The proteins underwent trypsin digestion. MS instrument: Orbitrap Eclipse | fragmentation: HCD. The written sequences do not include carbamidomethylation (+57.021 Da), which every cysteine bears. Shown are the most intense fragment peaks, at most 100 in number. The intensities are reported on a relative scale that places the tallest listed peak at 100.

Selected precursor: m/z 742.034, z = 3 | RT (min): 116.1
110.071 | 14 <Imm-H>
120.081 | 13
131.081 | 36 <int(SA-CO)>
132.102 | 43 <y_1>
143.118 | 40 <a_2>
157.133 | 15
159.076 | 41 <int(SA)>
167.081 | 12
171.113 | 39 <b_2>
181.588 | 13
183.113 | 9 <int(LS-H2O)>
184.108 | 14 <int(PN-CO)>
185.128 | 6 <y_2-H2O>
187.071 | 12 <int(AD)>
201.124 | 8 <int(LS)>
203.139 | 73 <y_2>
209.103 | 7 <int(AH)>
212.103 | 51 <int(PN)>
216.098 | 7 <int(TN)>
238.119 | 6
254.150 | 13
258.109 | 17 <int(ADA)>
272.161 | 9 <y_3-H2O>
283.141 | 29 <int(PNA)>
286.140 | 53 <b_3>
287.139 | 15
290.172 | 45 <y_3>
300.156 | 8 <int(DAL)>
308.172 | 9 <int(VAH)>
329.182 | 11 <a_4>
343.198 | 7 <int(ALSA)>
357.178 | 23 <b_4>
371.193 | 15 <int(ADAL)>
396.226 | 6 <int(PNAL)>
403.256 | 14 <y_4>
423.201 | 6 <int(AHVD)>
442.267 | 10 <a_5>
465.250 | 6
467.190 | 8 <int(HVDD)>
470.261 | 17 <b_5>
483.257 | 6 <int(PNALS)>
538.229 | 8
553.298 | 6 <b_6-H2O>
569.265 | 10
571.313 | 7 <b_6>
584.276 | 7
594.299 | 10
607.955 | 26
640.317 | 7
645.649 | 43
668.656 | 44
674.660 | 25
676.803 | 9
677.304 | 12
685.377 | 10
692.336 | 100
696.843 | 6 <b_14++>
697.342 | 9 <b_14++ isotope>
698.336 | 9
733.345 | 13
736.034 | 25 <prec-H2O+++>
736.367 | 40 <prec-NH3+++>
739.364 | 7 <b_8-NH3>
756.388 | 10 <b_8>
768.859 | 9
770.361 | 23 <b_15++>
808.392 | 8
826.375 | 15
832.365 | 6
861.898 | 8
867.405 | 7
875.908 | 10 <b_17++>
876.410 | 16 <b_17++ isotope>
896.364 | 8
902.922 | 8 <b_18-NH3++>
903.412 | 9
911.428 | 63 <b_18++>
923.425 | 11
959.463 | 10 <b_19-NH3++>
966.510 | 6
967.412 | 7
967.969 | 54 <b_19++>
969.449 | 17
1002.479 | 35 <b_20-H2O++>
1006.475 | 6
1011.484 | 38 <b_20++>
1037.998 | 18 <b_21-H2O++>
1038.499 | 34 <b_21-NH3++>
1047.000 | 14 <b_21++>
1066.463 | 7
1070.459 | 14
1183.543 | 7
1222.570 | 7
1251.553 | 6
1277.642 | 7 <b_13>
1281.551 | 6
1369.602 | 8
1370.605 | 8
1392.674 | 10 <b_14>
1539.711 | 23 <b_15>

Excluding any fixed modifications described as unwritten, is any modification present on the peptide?
Yes. On the peptide: oxidation on M15.

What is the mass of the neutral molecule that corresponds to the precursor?
In daltons, 2223.080, from (m/z − 1.00728) × 3.

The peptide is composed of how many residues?
Number of residues: 22.

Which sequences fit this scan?
VADALTNAVAHVDDM[Oxidation]PNALSAL
Estimated probability: 98%

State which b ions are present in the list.
b2, b3, b4, b5, b6, b8, b13, b14, b15, b17, b18, b19, b20 and b21.